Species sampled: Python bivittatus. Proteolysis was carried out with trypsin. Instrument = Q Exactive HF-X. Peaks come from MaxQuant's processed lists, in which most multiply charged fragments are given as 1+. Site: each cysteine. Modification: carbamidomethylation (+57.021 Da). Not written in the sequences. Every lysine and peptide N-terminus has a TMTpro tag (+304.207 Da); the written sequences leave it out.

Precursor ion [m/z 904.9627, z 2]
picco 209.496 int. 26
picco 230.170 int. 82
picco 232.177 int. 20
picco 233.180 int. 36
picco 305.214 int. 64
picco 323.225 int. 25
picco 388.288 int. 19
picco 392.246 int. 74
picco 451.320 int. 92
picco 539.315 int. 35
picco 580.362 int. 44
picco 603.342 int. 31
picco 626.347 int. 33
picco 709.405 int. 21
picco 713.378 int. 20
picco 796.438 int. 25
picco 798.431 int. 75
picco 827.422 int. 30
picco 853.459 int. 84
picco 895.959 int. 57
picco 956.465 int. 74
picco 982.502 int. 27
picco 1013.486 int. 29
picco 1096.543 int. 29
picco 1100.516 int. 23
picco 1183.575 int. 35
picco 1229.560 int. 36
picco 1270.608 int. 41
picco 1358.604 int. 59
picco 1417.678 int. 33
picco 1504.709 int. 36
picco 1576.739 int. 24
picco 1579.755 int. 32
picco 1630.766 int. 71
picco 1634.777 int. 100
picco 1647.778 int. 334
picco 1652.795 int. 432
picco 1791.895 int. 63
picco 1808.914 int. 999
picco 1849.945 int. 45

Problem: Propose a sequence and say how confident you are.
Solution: SFSSNEGSEEK
Posterior probability: 99%

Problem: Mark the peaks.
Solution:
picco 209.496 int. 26 n/a
picco 230.170 int. 82 n/a
picco 232.177 int. 20 n/a
picco 233.180 int. 36 n/a
picco 305.214 int. 64 intact tag
picco 323.225 int. 25 n/a
picco 388.288 int. 19 n/a
picco 392.246 int. 74 b(1)
picco 451.320 int. 92 y(1)
picco 539.315 int. 35 b(2)
picco 580.362 int. 44 y(2)
picco 603.342 int. 31 n/a
picco 626.347 int. 33 b(3)
picco 709.405 int. 21 y(3)
picco 713.378 int. 20 b(4)
picco 796.438 int. 25 y(4)
picco 798.431 int. 75 n/a
picco 827.422 int. 30 b(5)
picco 853.459 int. 84 y(5)
picco 895.959 int. 57 parent-H2O++
picco 956.465 int. 74 b(6)
picco 982.502 int. 27 y(6)
picco 1013.486 int. 29 b(7)
picco 1096.543 int. 29 y(7)
picco 1100.516 int. 23 b(8)
picco 1183.575 int. 35 y(8)
picco 1229.560 int. 36 b(9)
picco 1270.608 int. 41 y(9)
picco 1358.604 int. 59 b(10)
picco 1417.678 int. 33 y(10)
picco 1504.709 int. 36 n/a
picco 1576.739 int. 24 n/a
picco 1579.755 int. 32 n/a
picco 1630.766 int. 71 n/a
picco 1634.777 int. 100 n/a
picco 1647.778 int. 334 n/a
picco 1652.795 int. 432 n/a
picco 1791.895 int. 63 n/a
picco 1808.914 int. 999 parent
picco 1849.945 int. 45 n/a

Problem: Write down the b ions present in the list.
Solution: b1, b2, b3, b4, b5, b6, b7, b8, b9 and b10.